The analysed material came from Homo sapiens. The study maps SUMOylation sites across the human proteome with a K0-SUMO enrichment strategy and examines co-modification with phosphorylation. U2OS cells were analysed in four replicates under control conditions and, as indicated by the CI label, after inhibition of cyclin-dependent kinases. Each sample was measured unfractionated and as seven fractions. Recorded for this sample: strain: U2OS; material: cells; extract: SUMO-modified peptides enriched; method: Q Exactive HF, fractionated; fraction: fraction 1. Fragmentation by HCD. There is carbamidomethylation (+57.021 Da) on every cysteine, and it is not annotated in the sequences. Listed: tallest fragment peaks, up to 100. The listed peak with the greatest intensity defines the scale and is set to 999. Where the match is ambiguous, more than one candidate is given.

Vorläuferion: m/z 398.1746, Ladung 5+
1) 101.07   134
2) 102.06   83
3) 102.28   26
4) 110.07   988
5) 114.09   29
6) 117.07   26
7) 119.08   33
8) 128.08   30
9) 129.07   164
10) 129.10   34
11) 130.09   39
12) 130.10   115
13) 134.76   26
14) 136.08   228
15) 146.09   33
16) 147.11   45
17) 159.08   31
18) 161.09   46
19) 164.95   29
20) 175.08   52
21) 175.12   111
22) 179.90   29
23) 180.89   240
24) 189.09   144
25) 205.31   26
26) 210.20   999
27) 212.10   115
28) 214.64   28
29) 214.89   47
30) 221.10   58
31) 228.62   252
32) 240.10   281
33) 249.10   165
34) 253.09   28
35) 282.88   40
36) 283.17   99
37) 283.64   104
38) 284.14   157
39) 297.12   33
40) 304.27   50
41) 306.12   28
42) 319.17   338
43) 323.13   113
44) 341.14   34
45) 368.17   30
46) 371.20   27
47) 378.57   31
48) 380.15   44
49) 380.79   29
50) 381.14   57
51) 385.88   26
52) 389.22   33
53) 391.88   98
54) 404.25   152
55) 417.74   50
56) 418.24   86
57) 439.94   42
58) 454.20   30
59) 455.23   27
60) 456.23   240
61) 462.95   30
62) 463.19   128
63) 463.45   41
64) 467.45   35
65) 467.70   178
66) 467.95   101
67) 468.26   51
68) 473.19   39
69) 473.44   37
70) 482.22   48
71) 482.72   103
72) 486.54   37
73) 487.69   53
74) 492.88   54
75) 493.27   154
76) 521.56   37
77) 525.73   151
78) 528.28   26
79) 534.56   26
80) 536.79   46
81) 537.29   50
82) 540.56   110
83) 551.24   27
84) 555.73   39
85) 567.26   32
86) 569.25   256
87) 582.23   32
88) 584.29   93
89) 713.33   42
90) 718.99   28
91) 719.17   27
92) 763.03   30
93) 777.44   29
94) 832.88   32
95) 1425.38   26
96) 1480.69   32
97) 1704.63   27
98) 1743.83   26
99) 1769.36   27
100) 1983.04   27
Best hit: TQHGSGSGHSSSYEQHGSR selected as M+1
Confidence in the match: 0.90
Other contenders: nothing close
Modified residues: none
Elemental formula: C78H116N30O32
Calculated mass: 1984.8372 Da
Intensity explained: 41%
Cleavages seen: 11 of 18
Observed mass: 1985.837 Da (M+1 peak)
Residues the ladder does not order: T1-H3, S5-H9, G17-S18
Annotated peaks: 175.12: y1; 319.17: y3; 456.23: y4; 228.62: y4^2+; 584.29: y5; 713.33: y6; 482.22: y8^2+; 525.73: y9^2+; 569.25: y10^2+; 521.56: y15^3+; 540.56: y16^3+; 555.73: b12^2+; 567.26: y5-NH3; 283.64: y5-H2O^2+; 284.14: y5-NH3^2+; 212.10: b2-H2O; 175.08: b3-H2O^2+; 101.07: imm(Q); 102.06: imm(E); 110.07: imm(H); 136.08: imm(Y); 482.72: y8^2+ isotope